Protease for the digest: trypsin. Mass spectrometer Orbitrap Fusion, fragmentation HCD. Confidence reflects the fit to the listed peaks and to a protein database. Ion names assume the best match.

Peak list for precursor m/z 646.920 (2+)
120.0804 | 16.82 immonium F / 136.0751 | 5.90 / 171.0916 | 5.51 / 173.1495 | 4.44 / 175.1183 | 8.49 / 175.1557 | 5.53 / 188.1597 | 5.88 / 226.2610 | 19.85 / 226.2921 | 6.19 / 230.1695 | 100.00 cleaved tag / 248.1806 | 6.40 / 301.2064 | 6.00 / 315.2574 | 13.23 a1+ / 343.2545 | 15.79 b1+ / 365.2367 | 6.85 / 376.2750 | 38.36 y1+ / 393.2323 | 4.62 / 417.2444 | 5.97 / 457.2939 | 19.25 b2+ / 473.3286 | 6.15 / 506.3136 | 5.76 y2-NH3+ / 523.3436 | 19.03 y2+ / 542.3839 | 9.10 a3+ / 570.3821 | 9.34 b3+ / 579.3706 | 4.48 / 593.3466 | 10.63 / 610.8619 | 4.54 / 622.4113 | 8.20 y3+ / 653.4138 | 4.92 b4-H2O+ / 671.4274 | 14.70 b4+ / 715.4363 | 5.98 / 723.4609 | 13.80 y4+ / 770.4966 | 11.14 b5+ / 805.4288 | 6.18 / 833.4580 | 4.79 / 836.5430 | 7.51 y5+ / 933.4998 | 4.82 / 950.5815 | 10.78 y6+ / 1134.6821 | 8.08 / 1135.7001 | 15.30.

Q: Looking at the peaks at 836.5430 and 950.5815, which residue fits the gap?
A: Subtraction gives 114.0385, which matches the residue mass of asparagine (N) (114.0429).

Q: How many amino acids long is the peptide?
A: Length: 7 residues.

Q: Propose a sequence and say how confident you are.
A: (tmt)-INLTVFK(tmt) (0.99)

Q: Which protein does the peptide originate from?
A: Zinc finger CCCH domain-containing protein 7A (ZC3H7A, Q8IWR0), residues 553 to 559.

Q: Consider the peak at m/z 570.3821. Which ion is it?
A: m/z 570.3821 is b3+: the first 3 residues (INL), charge 1+.

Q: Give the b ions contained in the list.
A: b1, b2, b3, b4 and b5.

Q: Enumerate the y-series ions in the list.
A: y1, y2, y3, y4, y5 and y6.